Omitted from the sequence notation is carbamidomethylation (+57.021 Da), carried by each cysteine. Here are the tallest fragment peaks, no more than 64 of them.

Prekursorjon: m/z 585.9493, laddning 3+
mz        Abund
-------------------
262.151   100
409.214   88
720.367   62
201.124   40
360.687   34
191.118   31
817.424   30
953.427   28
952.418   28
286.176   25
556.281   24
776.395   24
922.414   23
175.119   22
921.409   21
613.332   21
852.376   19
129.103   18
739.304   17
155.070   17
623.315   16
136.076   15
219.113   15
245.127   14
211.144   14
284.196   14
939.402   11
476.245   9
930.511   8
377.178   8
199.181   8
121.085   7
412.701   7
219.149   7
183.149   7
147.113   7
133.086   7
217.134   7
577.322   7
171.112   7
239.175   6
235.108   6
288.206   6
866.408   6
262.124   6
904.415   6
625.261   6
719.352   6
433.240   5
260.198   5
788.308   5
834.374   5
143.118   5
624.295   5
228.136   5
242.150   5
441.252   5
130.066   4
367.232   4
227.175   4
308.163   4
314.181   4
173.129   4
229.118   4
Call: DLGSHDNLSPPFVN[Deamidated]SR
Probability correct: 0.99
Mods: deamidation on N14
Monoisotopic mass: 1754.8224 Da
Precursor error: +2.1 ppm
Protein: Transcription factor 4 (TCF4, P15884)
Residues: 84-99
Residues the ladder does not order: D1-L2, G3-D6
Annotation: int(LG-CO) = 143.12, int(LG) = 171.11, y1 = 175.12, a2 = 201.12, int(NL) = 228.14, b2 = 229.12, y2-NH3 = 245.13, y2 = 262.15, y6^2 = 360.69, y3 = 377.18, y7^2 = 409.21, int(PPFV) = 441.25, y4 = 476.25, y5 = 623.32, b6 = 625.26, y6 = 720.37, b7 = 739.30, y7 = 817.42, b8-H2O = 834.37, b8 = 852.38, b9-H2O = 921.41, b9-H2O iso1 = 922.41

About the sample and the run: The sample was sourced from Homo sapiens. Sample conditions: strain: COLO320. Enzyme: trypsin. The peptide ions were fragmented by HCD.